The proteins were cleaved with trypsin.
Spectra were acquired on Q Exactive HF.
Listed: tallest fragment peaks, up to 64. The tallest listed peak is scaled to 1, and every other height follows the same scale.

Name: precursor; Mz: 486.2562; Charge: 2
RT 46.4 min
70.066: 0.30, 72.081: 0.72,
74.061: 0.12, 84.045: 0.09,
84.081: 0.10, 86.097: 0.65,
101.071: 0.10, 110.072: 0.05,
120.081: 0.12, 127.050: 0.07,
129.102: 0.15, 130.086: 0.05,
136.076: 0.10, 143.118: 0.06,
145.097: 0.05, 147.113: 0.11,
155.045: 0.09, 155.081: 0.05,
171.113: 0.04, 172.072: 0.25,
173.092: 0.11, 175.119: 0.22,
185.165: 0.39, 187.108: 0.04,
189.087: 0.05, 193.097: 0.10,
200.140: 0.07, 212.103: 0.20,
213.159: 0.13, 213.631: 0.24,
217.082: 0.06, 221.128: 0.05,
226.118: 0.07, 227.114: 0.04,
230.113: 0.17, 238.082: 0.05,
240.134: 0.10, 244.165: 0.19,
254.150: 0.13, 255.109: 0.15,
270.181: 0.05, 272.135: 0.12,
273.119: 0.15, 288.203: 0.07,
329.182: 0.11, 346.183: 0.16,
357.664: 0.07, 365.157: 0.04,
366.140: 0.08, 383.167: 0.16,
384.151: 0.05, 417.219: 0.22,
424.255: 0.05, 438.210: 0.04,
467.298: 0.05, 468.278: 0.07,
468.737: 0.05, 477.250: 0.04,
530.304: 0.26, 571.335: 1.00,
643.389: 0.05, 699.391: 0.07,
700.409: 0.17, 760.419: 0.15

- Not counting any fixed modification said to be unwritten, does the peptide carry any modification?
  No, there is none to report.

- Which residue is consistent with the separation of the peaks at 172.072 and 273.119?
  The separation is 101.047, consistent with threonine (T) at residue mass 101.048.

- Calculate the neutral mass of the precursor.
  970.498 Da, where the mass equals 2 times (m/z − 1.00728).

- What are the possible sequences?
  1) GNTQPWLR [0.99]

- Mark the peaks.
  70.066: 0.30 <imm(P)>, 72.081: 0.72 <?>,
74.061: 0.12 <imm(T)>, 84.045: 0.09 <imm(Q-NH3)>,
84.081: 0.10 <?>, 86.097: 0.65 <imm(L/I)>,
101.071: 0.10 <imm(Q)>, 110.072: 0.05 <?>,
120.081: 0.12 <?>, 127.050: 0.07 <?>,
129.102: 0.15 <?>, 130.086: 0.05 <?>,
136.076: 0.10 <?>, 143.118: 0.06 <?>,
145.097: 0.05 <?>, 147.113: 0.11 <?>,
155.045: 0.09 <b2-NH3>, 155.081: 0.05 <?>,
171.113: 0.04 <?>, 172.072: 0.25 <b2>,
173.092: 0.11 <?>, 175.119: 0.22 <y1>,
185.165: 0.39 <?>, 187.108: 0.04 <?>,
189.087: 0.05 <?>, 193.097: 0.10 <?>,
200.140: 0.07 <?>, 212.103: 0.20 <?>,
213.159: 0.13 <?>, 213.631: 0.24 <?>,
217.082: 0.06 <?>, 221.128: 0.05 <?>,
226.118: 0.07 <?>, 227.114: 0.04 <?>,
230.113: 0.17 <?>, 238.082: 0.05 <?>,
240.134: 0.10 <?>, 244.165: 0.19 <?>,
254.150: 0.13 <?>, 255.109: 0.15 <b3-H2O>,
270.181: 0.05 <?>, 272.135: 0.12 <?>,
273.119: 0.15 <b3>, 288.203: 0.07 <y2>,
329.182: 0.11 <?>, 346.183: 0.16 <?>,
357.664: 0.07 <?>, 365.157: 0.04 <?>,
366.140: 0.08 <?>, 383.167: 0.16 <b4-H2O>,
384.151: 0.05 <b4-NH3>, 417.219: 0.22 <?>,
424.255: 0.05 <?>, 438.210: 0.04 <?>,
467.298: 0.05 <?>, 468.278: 0.07 <?>,
468.737: 0.05 <?>, 477.250: 0.04 <precursor-H2O++>,
530.304: 0.26 <?>, 571.335: 1.00 <y4>,
643.389: 0.05 <?>, 699.391: 0.07 <y5>,
700.409: 0.17 <?>, 760.419: 0.15 <?>
Probable co-eluting peptide: ATVGIIAGGGR [z=2] - b2 173.092, b4 329.182, y4 346.183, y5 417.219, y6 530.304, y7 643.389, y8 700.409